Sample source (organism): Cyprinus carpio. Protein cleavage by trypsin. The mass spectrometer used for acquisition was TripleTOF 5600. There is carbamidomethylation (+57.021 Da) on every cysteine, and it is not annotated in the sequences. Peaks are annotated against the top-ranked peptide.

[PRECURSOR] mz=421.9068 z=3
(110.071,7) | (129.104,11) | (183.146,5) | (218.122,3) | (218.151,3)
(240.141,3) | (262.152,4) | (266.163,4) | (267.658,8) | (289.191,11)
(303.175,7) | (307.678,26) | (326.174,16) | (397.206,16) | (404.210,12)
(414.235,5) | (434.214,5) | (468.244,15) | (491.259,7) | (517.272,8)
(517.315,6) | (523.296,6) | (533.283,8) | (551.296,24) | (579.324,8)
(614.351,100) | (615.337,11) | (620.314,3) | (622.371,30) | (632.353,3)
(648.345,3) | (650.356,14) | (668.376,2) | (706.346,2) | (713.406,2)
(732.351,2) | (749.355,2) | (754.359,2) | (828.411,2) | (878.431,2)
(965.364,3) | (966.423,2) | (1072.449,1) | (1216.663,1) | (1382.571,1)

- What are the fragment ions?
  [(110.071, "imm(H)"), (129.104, "y1-H2O"), (218.151, "y2"), (266.163, "b2"), (289.191, "y3"), (307.678, "y6 2+"), (326.174, "PLD internal"), (397.206, "PLDA internal"), (404.210, "y4"), (414.235, "KDVA internal"), (468.244, "PLDAA internal"), (491.259, "y10-NH3 2+"), (523.296, "a5"), (533.283, "b5-H2O"), (551.296, "b5"), (614.351, "y6"), (622.371, "a6"), (632.353, "b6-H2O"), (650.356, "b6"), (713.406, "y7")]

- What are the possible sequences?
  HKDVAVPLDAAK
Estimated probability: 99%

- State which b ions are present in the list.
  b2, b5 and b6.

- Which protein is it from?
  Epithelial cell adhesion molecule-like (LOC109067515, A0A9Q9YRH5), residues 148 to 159; number of other genes with the same peptide: 2.

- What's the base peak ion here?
  The signal at m/z 614.351 corresponds to y6, namely the last 6 residues (PLDAAK), charge 1+.